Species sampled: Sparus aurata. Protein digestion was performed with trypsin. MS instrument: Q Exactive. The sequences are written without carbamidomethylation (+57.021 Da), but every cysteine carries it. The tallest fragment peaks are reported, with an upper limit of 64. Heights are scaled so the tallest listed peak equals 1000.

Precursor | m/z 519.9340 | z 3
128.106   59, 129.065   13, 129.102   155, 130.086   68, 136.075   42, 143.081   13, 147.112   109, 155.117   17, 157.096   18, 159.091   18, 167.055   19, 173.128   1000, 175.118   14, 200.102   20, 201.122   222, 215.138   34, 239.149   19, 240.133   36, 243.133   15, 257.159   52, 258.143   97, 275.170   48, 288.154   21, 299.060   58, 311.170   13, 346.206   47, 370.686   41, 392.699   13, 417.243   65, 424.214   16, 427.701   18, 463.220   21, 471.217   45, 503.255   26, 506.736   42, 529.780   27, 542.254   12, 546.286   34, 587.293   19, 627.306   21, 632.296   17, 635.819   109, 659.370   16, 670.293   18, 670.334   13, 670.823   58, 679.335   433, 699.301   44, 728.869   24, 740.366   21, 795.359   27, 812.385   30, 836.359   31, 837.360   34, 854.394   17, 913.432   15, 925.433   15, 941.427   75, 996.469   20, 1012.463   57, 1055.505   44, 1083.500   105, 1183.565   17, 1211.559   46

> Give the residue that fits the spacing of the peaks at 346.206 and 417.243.
Here the gap is 71.037, a match for alanine (A) with its residue mass of 71.037.

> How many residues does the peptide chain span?
The peptide is 14 residues long.

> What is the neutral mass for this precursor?
Taking the proton mass 1.00728 off the m/z and then multiplying by 3 gives 1556.780 Da.

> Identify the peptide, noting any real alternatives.
TVSPDRNELEAAQK
How sure: near certain

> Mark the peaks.
129.102 -> y1-H2O; 130.086 -> y1-NH3; 143.081 -> int. AA; 147.112 -> y1; 173.128 -> a2; 200.102 -> int. AQ; 201.122 -> b2; 215.138 -> int. EL-CO; 243.133 -> int. EL; 257.159 -> y2-H2O; 258.143 -> y2-NH3; 275.170 -> y2; 288.154 -> b3; 346.206 -> y3; 417.243 -> y4; 424.214 -> y11(3+); 529.780 -> y9(2+); 546.286 -> y5; 587.293 -> y10(2+); 627.306 -> y11-NH3(2+); 635.819 -> y11(2+); 659.370 -> y6; 670.334 -> y12-H2O(2+); 670.823 -> y12-NH3(2+); 679.335 -> y12(2+); 728.869 -> y13(2+)